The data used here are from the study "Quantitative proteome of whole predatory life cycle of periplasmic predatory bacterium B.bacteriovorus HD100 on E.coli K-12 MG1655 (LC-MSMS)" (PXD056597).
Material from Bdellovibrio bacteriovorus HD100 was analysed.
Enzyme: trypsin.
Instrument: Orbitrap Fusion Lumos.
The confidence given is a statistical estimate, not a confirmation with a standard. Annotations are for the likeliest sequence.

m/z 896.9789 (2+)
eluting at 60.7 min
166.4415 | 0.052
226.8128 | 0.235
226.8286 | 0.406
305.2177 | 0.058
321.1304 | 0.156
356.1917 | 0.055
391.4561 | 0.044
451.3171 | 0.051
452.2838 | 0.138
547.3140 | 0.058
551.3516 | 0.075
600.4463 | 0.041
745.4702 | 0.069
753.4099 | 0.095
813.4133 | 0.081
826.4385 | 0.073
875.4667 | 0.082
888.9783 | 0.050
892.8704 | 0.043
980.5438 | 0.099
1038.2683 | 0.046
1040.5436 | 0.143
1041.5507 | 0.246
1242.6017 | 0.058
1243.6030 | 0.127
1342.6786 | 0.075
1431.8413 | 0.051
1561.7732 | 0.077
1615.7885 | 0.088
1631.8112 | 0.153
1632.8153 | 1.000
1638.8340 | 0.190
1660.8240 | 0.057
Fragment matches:
813.4133  y7
1040.5436  y9
1242.6017  y11
452.2838  b1
551.3516  b2
753.4099  b4
980.5438  b6
356.1917  y3-NH3
Proposed peptide: [TMTpro]-FVSDLNPQNTPTR
Conf.: good, 90%
Modified residues: a TMTpro tag on the N-terminus; Chemical formula: C72[13C]7H126N20[15N]2O25; Taxon: Bdellovibrio bacteriovorus; Precursor neutral mass: 1791.943 Da